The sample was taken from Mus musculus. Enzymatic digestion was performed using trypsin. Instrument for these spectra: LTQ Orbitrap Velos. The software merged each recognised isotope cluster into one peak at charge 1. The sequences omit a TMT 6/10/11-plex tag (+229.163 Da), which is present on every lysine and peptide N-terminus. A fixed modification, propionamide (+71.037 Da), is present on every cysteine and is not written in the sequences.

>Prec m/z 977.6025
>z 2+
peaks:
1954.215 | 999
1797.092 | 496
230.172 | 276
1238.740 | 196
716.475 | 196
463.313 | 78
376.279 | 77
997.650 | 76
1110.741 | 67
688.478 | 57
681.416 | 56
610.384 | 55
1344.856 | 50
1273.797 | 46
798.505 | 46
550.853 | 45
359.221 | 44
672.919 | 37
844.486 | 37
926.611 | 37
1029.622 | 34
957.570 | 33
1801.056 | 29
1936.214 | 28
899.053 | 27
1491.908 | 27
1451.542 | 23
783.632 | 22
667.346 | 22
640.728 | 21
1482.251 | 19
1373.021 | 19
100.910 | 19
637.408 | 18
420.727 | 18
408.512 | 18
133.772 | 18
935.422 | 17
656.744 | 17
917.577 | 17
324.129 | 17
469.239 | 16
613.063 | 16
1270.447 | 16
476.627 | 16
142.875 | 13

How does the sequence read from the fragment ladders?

A neutral mass of 1953.190 Da follows from the precursor at m/z 977.6025 with charge 2+.

From the C-terminus, the y series, with water plus one proton (19.018) as its origin:
y1 376.279: +357.261 = K(+229.16)
y2 463.313: +87.034 = S
y3 610.384: +147.071 = F
y4 681.416: +71.032 = A
y5 844.486: +163.070 = Y
y6 957.570: +113.084 = L/I
y ion 1238.740: +281.170 = residues not identified by this step
Subtract the last y ion from the whole peptide (MH+): 715.46 = possibly E + K(+229.16), after taking off the terminal +229.16 (order not shown)

Series: b; read from: N-terminus; start: a proton (1.007):
b1 359.221: +358.214 = E with the terminal +229.16
b2 716.475: +357.254 = K(+229.16)
b4 926.611: +210.136 = possibly L/I + P (order not shown)
b5 997.650: +71.039 = A
b6 1110.741: +113.091 = L/I
b7 1273.797: +163.056 = Y
b9 1491.908: +218.111 = possibly A + F (order not shown)
Delta (MH+ - H2O - last b): 444.28 = possibly K(+229.16) + S (order not shown)

From these steps alone: EK[210.136]ALYAFSK. Each L may be isoleucine.

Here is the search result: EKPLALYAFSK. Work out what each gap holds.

210.136 Da is PL, whose residues add up to 210.137.
Peptide mass: 1953.191 Da (calculated).

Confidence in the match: secure
Explained peaks: intact tag (230.172), b1 (359.221), y1 (376.279), y2 (463.313), y3 (610.384), b7++ (637.408), b8++ (672.919), y4 (681.416), a2 (688.478), b2 (716.475), y10++ (798.505), y5 (844.486), b4 (926.611), y6 (957.570), b5 (997.650), b6 (1110.741), y9 (1238.740), b7 (1273.797), b8 (1344.856), b9 (1491.908), prec (1954.215)